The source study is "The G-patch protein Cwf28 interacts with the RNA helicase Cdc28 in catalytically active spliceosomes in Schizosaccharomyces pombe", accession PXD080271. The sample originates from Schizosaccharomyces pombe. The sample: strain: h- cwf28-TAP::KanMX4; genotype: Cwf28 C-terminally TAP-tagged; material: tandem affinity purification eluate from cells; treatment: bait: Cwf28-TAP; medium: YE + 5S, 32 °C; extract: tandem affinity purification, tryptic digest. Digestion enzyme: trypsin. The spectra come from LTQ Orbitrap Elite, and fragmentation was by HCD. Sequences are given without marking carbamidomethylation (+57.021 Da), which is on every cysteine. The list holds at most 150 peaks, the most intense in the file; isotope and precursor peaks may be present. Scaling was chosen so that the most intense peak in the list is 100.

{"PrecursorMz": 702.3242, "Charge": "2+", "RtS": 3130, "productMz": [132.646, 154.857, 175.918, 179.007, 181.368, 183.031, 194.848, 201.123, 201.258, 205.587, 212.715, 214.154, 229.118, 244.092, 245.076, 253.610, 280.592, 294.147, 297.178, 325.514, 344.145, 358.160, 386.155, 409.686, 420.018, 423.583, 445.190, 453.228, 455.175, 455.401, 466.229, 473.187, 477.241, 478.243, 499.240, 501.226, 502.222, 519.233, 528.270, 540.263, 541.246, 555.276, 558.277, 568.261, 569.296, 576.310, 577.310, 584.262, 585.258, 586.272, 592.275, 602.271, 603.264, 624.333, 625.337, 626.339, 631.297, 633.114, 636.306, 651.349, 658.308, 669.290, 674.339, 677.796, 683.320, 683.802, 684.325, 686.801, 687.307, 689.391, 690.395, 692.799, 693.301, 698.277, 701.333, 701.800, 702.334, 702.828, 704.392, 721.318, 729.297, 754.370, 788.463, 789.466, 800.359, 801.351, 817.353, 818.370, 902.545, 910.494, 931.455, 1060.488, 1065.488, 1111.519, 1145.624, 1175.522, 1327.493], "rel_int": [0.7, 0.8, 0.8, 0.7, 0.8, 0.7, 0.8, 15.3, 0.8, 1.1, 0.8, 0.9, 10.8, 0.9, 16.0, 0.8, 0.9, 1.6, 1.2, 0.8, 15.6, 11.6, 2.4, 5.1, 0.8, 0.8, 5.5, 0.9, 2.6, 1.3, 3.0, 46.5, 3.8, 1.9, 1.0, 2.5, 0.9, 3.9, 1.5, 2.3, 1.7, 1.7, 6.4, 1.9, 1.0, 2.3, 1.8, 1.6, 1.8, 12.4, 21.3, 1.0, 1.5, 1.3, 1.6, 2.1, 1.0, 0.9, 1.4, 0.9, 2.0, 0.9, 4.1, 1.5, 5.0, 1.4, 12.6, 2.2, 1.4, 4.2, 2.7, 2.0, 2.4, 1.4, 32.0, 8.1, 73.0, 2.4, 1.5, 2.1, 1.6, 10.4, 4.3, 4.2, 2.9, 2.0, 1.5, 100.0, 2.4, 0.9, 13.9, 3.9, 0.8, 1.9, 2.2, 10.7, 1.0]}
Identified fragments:
* 294.147 = y2 +M[Oxidation]K
* 592.275 = y5 +PSN
* 721.318 = y6 +E
* 818.370 = y7 +P
* 409.686 = y7++
* 931.455 = y8 +L
* 466.229 = y8++
* 1060.488 = y9 +E
* 1175.522 = y10 +D
* 229.118 = b2 +DI
* 344.145 = b3 +D
* 473.187 = b4 +E
* 586.272 = b5 +L
* 683.320 = b6 +P
* 754.370 = y7-CH4SO
* 800.359 = y7-H2O
* 801.351 = y7-NH3
* 1111.519 = y10-CH4SO
* 455.175 = b4-H2O
* 568.261 = b5-H2O
* 201.123 = a2
* 445.190 = a4
* 558.277 = a5
* 245.076 = int(DE)
* 358.160 = int(IDE)
Likeliest peptide: DIDELPEPSNM[Oxidation]K
Certainty: 99%
Modified residues: oxidation on M11
Calculated mass: 1402.6286 Da
Bond coverage: 7 of 11
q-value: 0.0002
Protein match: Pre-mRNA-splicing factor cwf28 (cwf28, O43031)
Residues the ladder does not order: D1-I2, P8-N10, M11-K12
Likely interfering peptide: ASVNEIVLVGGSTR (2+, m/z 701.39): y5 477.241, b5 501.226, y6 576.310, y7 689.391, y8 788.463